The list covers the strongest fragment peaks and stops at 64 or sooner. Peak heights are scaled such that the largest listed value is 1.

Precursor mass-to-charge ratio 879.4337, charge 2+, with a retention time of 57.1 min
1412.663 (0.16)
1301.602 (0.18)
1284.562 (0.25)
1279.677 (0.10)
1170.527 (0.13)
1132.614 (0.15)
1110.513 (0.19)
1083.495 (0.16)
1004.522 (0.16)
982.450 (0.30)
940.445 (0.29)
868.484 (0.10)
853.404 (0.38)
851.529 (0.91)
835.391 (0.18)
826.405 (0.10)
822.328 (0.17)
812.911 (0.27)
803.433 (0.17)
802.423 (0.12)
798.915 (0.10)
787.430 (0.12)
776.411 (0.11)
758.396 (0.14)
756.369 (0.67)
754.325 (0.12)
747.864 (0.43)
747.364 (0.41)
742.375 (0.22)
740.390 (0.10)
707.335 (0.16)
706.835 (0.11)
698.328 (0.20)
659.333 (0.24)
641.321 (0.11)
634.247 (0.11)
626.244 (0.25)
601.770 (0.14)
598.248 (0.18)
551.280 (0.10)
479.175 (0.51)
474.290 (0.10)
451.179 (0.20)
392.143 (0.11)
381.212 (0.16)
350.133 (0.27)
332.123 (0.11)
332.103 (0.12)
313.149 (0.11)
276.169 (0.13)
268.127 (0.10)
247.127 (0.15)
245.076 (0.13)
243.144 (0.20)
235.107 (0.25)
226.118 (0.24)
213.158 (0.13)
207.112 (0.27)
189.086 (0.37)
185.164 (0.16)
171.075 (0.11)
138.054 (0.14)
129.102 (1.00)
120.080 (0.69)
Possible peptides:
- FSDEFKVETSNKVLD, very strong, 99%
Mods: none; Chemical formula: C78H120N18O28; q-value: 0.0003; Protein: Disintegrin and metalloproteinase domain-containing protein 10 (ADAM10, O14672); Position in protein: 82-96; Species: Homo sapiens; Measured neutral mass: 1756.853 Da; Residues the ladder does not order: F1-S2
Peak identities:
1412.663 (0.16) <b12>
1301.602 (0.18) <unknown>
1284.562 (0.25) <b11>
1279.677 (0.10) <y11>
1170.527 (0.13) <b10>
1132.614 (0.15) <y10>
1110.513 (0.19) <unknown>
1083.495 (0.16) <b9>
1004.522 (0.16) <y9>
982.450 (0.30) <b8>
940.445 (0.29) <unknown>
868.484 (0.10) <unknown>
853.404 (0.38) <b7>
851.529 (0.91) <unknown>
835.391 (0.18) <b7-H2O>
826.405 (0.10) <unknown>
822.328 (0.17) <unknown>
812.911 (0.27) <b14++>
803.433 (0.17) <unknown>
802.423 (0.12) <unknown>
798.915 (0.10) <unknown>
787.430 (0.12) <unknown>
776.411 (0.11) <y7>
758.396 (0.14) <y7-H2O>
756.369 (0.67) <b13++>
754.325 (0.12) <unknown>
747.864 (0.43) <b13-H2O++ isotope>
747.364 (0.41) <b13-H2O++>
742.375 (0.22) <unknown>
740.390 (0.10) <unknown>
707.335 (0.16) <b12++ isotope>
706.835 (0.11) <b12++>
698.328 (0.20) <b12-NH3++>
659.333 (0.24) <unknown>
641.321 (0.11) <unknown>
634.247 (0.11) <unknown>
626.244 (0.25) <b5>
601.770 (0.14) <unknown>
598.248 (0.18) <a5>
551.280 (0.10) <unknown>
479.175 (0.51) <b4>
474.290 (0.10) <y4>
451.179 (0.20) <a4>
392.143 (0.11) <int. DEF>
381.212 (0.16) <unknown>
350.133 (0.27) <b3>
332.123 (0.11) <b3-H2O>
332.103 (0.12) <unknown>
313.149 (0.11) <unknown>
276.169 (0.13) <int. FK>
268.127 (0.10) <unknown>
247.127 (0.15) <y2>
245.076 (0.13) <int. DE>
243.144 (0.20) <int. NK>
235.107 (0.25) <b2>
226.118 (0.24) <unknown>
213.158 (0.13) <int. VL>
207.112 (0.27) <a2>
189.086 (0.37) <int. TS>
185.164 (0.16) <int. VL-CO>
171.075 (0.11) <int. TS-H2O>
138.054 (0.14) <unknown>
129.102 (1.00) <unknown>
120.080 (0.69) <Imm-F>

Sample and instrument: The material is from Homo sapiens. Sample details: material: tumor tissue; clinical group: clear cell renal cell carcinoma; extract: HLA class II peptides (Tü39 and L243 immunoprecipitation). Protease treatment was omitted before the peptides were measured. The spectra come from LTQ Orbitrap, and fragmentation was by HCD.